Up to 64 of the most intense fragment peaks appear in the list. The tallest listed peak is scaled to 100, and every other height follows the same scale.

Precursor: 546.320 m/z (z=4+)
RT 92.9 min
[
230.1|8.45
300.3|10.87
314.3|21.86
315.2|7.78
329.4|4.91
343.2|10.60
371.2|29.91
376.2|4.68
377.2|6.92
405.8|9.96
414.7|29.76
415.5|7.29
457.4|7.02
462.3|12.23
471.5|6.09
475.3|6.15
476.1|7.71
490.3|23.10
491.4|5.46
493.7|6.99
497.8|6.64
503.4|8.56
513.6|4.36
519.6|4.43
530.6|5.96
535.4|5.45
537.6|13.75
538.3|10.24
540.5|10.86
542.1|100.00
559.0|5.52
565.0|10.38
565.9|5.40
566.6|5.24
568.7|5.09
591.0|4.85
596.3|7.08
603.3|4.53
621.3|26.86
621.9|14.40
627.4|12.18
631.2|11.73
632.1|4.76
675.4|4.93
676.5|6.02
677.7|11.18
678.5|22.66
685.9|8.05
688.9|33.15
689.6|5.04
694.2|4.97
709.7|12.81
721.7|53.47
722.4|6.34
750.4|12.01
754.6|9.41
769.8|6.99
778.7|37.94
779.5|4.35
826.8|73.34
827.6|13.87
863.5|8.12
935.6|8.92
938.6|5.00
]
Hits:
1. [TMT6plex]-FLHNSILRPSLQASTLR (98%)
Modified residues: a TMT 6/10/11-plex tag on the N-terminus
Formula: C95[13C]4H165N28[15N]O26
Calculated mass: 2181.2585 Da
Explained intensity: 46%
Bonds covered: 8 of 16
From protein: Glutathione hydrolase 5 proenzyme (GGT5, P36269)
Taxon: Homo sapiens
Residues the ladder does not order: S5-I6, R8-L11, Q12-A13, S14-R17
Annotation: parent-H2O++++ = 542.1 | y13++ = 721.7 | y14++ = 778.7 | b10-H2O++ = 688.9 | b5++ or y11+++ = 414.7 | y11++ = 621.3 | b2 = 490.3 | b3++ = 314.3 | a2 = 462.3 | b3 = 627.4 | y10++ = 565.0 | b11++ = 754.6 | y4 = 476.1 | b1 = 377.2 | b2 iso1 = 491.4 | y6 = 675.4

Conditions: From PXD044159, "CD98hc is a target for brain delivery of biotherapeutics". The sample originates from Homo sapiens. Digestion of the proteins employed trypsin. Instrument and fragmentation method: Orbitrap Fusion, CID. Low-resolution MS/MS; allow 0.5 m/z on fragment masses.